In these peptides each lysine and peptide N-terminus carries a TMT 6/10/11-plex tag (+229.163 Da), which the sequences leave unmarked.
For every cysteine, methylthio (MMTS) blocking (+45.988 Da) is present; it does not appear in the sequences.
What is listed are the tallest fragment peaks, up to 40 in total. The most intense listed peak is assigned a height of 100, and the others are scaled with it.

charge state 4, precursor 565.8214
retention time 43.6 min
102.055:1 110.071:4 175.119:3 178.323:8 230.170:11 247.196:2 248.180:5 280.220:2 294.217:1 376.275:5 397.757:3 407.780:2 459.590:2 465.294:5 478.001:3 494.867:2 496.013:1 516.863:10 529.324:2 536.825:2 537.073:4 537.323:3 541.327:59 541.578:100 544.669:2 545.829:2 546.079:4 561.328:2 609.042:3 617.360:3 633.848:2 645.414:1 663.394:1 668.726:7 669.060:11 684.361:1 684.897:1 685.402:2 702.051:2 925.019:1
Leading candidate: KVQDQLS[Phospho]EVKYR 98%
Modifications: phosphorylation on S7
Molecular formula: C89[13C]12H170N22[15N]3O30P
Monoisotopic mass: 2259.2597 Da
Mass error: -1.4 ppm
Share of listed intensity explained: 67%
Bond coverage: 6 of 11
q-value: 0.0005
Residues the ladder does not order: V2-Q3, L6-E8, V9-Y11
Fragment ions: 175.119: y1, 397.757: y4^2+, 294.217: b1^2+, 407.780: b3^2+, 465.294: b4^2+, 529.324: b5^2+, 617.360: y8-H3PO4^2+, 684.897: b8-H3PO4^2+, 541.327: parent-H3PO4^4+, 102.055: imm. E, 230.170: intact tag, 541.578: parent-H3PO4^4+ isotope

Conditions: Origin (species): Mus musculus. Proteolysis: trypsin. For these measurements the instrument was Orbitrap Fusion Lumos.